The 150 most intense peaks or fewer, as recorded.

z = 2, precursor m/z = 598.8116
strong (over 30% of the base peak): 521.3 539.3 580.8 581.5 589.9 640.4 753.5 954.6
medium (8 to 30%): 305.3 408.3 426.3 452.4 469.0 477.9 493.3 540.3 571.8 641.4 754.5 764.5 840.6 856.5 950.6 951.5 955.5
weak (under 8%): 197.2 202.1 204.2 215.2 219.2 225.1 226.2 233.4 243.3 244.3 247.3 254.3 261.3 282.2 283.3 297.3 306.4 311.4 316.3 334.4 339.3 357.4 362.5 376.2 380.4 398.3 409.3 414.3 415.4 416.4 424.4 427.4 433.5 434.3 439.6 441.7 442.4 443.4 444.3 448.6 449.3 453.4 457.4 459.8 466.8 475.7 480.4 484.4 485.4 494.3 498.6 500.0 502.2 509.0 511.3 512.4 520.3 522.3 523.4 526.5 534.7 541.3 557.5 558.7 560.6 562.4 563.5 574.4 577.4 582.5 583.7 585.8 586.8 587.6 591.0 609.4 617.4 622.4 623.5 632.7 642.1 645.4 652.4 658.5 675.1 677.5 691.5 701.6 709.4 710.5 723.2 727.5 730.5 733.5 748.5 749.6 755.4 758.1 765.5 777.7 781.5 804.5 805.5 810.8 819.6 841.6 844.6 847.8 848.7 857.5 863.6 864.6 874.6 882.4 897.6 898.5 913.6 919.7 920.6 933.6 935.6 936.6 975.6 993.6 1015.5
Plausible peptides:
1. VFSVSDLSTNK (confidence 99%)
Modifications: none; Molecular formula: C52H85N13O19; Error: +0.1 ppm; Backbone bonds with an ion: 7 of 10; Precursor neutral mass: 1195.609 Da; Residues the ladder does not order: V1-F2, S8-T9, N10-K11
Fragment ions: y2 at 261.3; y4 at 449.3; y5 at 562.4; y6 at 677.5; y7 at 764.5; y8 at 863.6; y9 at 950.6; b5 at 520.3; b7 at 748.5; b3-18 at 316.3; b5-18 at 502.2; a2 at 219.2; p-18^2+ at 589.9; y5 13C at 563.5; y7 13C at 765.5; y8 13C at 864.6; y9 13C at 951.5

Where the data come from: The study covers Bathymodiolus thermophilus and Bathymodiolus azoricus. Experimental condition: material: gill tissue. Digestion was done with trypsin. Fragment m/z values are accurate only to about 0.5.